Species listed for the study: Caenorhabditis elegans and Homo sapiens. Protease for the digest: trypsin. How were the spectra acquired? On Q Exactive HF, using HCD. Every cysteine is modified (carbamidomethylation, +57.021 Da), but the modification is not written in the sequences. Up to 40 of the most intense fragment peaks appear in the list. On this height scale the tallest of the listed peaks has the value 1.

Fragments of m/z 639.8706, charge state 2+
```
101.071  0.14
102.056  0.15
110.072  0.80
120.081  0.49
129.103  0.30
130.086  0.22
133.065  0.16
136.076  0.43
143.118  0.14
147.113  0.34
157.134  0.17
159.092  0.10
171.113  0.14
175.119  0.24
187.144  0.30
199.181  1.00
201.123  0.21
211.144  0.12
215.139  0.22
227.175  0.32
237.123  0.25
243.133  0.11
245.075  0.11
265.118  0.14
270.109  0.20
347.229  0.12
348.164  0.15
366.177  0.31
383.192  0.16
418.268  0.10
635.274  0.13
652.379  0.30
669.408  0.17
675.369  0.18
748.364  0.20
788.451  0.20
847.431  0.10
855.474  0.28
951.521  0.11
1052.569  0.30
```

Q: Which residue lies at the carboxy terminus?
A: Lysine, i.e. K.

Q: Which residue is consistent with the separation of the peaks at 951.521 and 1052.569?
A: The match is threonine (T): gap 101.048, residue mass 101.048.

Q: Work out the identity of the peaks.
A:
m/z 147.113: y1 +K
m/z 347.229: y3 +SL
m/z 418.268: y4 +A
m/z 675.369: y6 +EQ
m/z 788.451: y7 +L
m/z 951.521: y8 +Y
m/z 1052.569: y9 +T
m/z 227.175: b2 +LI
m/z 129.103: y1-18
m/z 130.086: y1-17
m/z 199.181: a2
m/z 101.071: Q immonium
m/z 102.056: E immonium
m/z 136.076: Y immonium

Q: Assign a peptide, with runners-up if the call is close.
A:
* LITYLEQASLK | high

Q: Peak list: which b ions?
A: b2.

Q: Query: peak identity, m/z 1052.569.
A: Identity of m/z 1052.569: y9 - the last 9 residues (TYLEQASLK), charge 1+.

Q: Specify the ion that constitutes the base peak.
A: m/z 199.181 is assigned as a2, that is, the first 2 residues (LI), charge 1+, minus CO.